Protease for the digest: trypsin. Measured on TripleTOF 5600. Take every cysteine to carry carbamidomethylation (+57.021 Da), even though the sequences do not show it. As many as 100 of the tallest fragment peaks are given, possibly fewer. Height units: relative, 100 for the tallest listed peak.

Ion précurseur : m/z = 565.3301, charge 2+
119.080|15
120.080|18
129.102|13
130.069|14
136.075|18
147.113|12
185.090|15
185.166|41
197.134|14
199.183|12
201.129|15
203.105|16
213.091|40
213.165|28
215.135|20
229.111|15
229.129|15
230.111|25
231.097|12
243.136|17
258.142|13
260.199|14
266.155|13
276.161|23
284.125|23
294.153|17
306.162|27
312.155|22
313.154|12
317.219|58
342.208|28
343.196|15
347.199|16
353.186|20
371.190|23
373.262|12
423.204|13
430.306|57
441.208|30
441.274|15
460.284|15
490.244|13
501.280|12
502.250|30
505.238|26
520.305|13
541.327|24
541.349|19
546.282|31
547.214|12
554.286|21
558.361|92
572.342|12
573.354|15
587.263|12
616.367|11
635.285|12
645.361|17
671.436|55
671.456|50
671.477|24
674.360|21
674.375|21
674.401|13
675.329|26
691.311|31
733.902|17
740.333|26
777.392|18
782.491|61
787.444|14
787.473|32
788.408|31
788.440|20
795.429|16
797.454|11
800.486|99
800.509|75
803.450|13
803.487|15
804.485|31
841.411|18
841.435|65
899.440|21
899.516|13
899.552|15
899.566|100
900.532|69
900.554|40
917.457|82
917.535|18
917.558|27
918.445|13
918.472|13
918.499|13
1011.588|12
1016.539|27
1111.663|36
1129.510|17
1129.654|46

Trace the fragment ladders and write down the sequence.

The neutral mass is 1128.646 Da for the 2+ precursor at m/z 565.3301.

y ladder as read from the C-terminus, with water plus a proton (19.018) as the base:
y1 147.113: +128.095 = K
y2 260.199: +113.086 = L/I
y3 317.219: +57.020 = G
y4 430.306: +113.087 = L/I
y5 558.361: +128.055 = Q
y6 671.436: +113.075 = L/I
y7 800.486: +129.050 = E
y8 899.552: +99.066 = V
What is left from the last y ion to MH+: 230.10 = tentatively E + T, or M + V, order unknown

So far the sequence reads [230.10 Da]VELQLGLK, with masses in place of the unread parts. Any L could be I.

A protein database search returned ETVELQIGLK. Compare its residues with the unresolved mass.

ET weighs 230.090, for the gap of 230.10.
Calculated mass 1128.639 Da; observed 1128.646 Da.

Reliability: almost certain, 99%
Explained peaks: 129.102 = y1-H2O | 147.113 = y1 | 203.105 = a2 | 213.091 = b2-H2O | 231.097 = b2 | 260.199 = y2 | 312.155 = b3-H2O | 317.219 = y3 | 371.190 = internal ELQ | 430.306 = y4 | 441.274 = y8-H2O++ | 541.327 = y5-NH3 | 554.286 = b5-H2O | 558.361 = y5 | 671.436 = y6 | 782.491 = y7-H2O | 795.429 = b7-H2O | 800.486 = y7 | 899.552 = y8 | 1129.654 = precursor